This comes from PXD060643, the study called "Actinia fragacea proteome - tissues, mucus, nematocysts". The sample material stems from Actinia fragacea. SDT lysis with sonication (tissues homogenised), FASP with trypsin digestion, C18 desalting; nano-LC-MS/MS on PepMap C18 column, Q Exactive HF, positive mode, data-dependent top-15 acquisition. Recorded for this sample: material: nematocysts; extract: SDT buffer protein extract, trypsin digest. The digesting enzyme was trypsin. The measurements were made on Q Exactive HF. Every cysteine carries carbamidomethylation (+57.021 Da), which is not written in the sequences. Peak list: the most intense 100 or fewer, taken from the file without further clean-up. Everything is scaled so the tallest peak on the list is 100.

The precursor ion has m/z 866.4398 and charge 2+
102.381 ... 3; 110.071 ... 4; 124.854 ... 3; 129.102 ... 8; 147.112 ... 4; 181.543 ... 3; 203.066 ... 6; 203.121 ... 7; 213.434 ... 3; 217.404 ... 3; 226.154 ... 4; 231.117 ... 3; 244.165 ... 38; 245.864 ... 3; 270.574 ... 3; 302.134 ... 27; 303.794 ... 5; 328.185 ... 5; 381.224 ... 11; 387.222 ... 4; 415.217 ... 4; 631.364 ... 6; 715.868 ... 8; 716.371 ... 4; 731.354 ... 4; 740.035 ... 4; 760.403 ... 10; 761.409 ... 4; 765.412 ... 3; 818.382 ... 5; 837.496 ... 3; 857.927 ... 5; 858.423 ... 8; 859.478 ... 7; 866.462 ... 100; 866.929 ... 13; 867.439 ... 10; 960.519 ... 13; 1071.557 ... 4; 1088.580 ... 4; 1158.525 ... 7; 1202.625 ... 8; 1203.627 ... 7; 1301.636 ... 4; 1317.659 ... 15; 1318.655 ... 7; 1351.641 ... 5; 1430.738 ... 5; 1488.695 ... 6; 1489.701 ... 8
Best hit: SDVLDNQTVEHLHPK (prob. 99%)
Elemental formula: C74H118N22O26 | Calculated monoisotopic mass: 1730.8588 Da | Matched intensity: 57% | Bonds covered: 12 of 14 | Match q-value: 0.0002 | Protein match: Gelsolin-like protein 1 isoform X1 (LOC116300252, A0A6P8IE70) | Position in protein: 238-252 | Neutral mass: 1730.865 Da
What each peak is:
| m/z | ion |
|---|---|
| 110.071 | H immonium |
| 129.102 | y1-18 |
| 147.112 | y1 |
| 203.066 | b2 |
| 226.154 | y2-18 |
| 244.165 | y2 |
| 302.134 | b3 |
| 328.185 | int DVL |
| 381.224 | y3 |
| 387.222 | a4 |
| 415.217 | b4 |
| 631.364 | y5 |
| 715.868 | y12(2+) |
| 716.371 | y12(2+) M+1 |
| 760.403 | y6 |
| 761.409 | y6 M+1 |
| 765.412 | y13(2+) |
| 857.927 | precursor-17(2+) |
| 858.423 | precursor-17(2+) M+1 |
| 859.478 | y7 |
| 960.519 | y8 |
| 1071.557 | y9-17 |
| 1088.580 | y9 |
| 1202.625 | y10 |
| 1203.627 | y10 M+1 |
| 1317.659 | y11 |
| 1318.655 | y11 M+1 |
| 1351.641 | b12 |
| 1430.738 | y12 |
| 1488.695 | b13 |
| 1489.701 | b13 M+1 |